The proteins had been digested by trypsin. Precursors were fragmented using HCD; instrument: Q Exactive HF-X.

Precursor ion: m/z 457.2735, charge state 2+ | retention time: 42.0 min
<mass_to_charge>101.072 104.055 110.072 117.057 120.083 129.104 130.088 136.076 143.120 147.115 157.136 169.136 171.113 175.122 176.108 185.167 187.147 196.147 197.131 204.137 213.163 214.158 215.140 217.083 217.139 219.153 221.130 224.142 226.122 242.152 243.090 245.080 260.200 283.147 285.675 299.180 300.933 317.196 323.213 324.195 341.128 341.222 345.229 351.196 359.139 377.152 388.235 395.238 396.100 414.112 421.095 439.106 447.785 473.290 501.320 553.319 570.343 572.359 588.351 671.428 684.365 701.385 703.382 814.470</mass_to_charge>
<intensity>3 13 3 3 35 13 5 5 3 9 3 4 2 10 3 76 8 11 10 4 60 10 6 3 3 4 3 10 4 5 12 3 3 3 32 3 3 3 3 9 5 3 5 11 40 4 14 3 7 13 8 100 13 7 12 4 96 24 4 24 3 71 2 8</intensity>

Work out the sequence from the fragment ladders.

Given a precursor m/z of 457.2735 and a charge of 2+, the neutral mass equals 912.532 Da.

Stepping through the y ions from the C-terminus, beginning from water plus a proton (19.018):
y1 175.122: +156.104 = R
y3 345.229: +170.107 = a gap consistent with A + V, or G + L/I
y4 473.290: +128.061 = Q
y5 570.343: +97.053 = P
y6 701.385: +131.042 = M
y7 814.470: +113.085 = L/I
Last y ion to whole peptide (MH+): 99.07 = V

Putting the steps together: VLMPQ{170.107}R. This is not a full sequence. I and L are not distinguished.

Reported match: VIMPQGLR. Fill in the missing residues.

Gap 170.107 -> GL (170.106)
Peptide mass: 912.522 Da (calculated).

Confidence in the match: almost certain
Annotated peaks:
175.12,y1
345.23,y3
473.29,y4
570.34,y5
285.68,y5²⁺
701.39,y6
351.20,y6²⁺
814.47,y7
213.16,b2
553.32,y5-NH3
684.37,y6-NH3
185.17,a2
143.12,int(GL-CO)
171.11,int(GL)
226.12,int(PQ)
101.07,Q immonium
104.06,M immonium
Another precursor seems to contribute: QLVALAAAR/2 at m/z 456.79, with b2 242.15, y3 317.20, b3 341.22, y4 388.24, y5 501.32, y6 572.36, y7 671.43